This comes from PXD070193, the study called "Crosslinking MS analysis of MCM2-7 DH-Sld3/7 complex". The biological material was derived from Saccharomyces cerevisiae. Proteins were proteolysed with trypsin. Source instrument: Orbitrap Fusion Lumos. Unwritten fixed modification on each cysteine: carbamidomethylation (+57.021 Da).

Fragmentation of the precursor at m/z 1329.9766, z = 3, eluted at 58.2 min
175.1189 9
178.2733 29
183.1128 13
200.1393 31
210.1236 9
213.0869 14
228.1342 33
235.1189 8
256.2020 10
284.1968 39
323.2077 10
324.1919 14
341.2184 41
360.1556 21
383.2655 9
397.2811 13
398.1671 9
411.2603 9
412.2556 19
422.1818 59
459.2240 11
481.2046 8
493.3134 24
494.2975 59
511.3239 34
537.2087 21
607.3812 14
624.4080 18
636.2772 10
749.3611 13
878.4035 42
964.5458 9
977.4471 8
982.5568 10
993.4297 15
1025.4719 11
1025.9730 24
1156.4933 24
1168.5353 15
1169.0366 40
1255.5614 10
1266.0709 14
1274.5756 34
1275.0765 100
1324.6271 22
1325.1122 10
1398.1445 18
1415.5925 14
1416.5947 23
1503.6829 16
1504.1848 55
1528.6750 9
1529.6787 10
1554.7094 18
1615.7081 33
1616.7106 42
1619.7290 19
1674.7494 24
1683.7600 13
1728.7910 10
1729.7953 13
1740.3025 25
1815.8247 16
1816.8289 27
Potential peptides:
- QVIK(ac)LQETPDFVPDGQTPHSISLCVYDELVDSCR [90%]
Modified residues: acetylation on K4
Intensity explained: 84%
Bond coverage: 22 of 33
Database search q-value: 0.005
Source protein: DNA replication licensing factor MCM4 (MCM4, P30665)
Neutral mass: 3986.908 Da
Annotated peaks: 175.1189 [y1]; 422.1818 [y3]; 537.2087 [y4]; 636.2772 [y5]; 749.3611 [y6]; 878.4035 [y7]; 993.4297 [y8]; 1156.4933 [y9]; 1255.5614 [y10]; 1415.5925 [y11]; 1528.6750 [y12]; 1615.7081 [y13]; 1728.7910 [y14]; 1815.8247 [y15]; 1025.4719 [y17^2]; 1168.5353 [y20^2]; 1274.5756 [y22^2]; 1503.6829 [y26^2]; 228.1342 [b2]; 341.2184 [b3]; 511.3239 [b4]; 624.4080 [b5]; 982.5568 [b8]; 1266.0709 [y22-17^2]; 210.1236 [b2-18]; 323.2077 [b3-18]; 324.1919 [b3-17]; 493.3134 [b4-18]; 494.2975 [b4-17]; 607.3812 [b5-17]; 964.5458 [b8-18]; 200.1393 [a2]; 213.0869 [int(PD)]; 235.1189 [int(PH)]; 256.2020 [int(IK(ac)-28)]; 284.1968 [int(IK(ac))]; 360.1556 [int(PDF)]; 383.2655 [int(VIK(ac))]; 397.2811 [int(IK(ac)L)]; 398.1671 [int(PDGQ)]; 412.2556 [int(K(ac)LQ)]; 459.2240 [int(PDFV)]; 1025.9730 [y17^2 13C]; 1169.0366 [y20^2 13C]; 1275.0765 [y22^2 13C]; 1416.5947 [y11 13C]; 1504.1848 [y26^2 13C]; 1529.6787 [y12 13C]; 1616.7106 [y13 13C]; 1729.7953 [y14 13C]; 1816.8289 [y15 13C]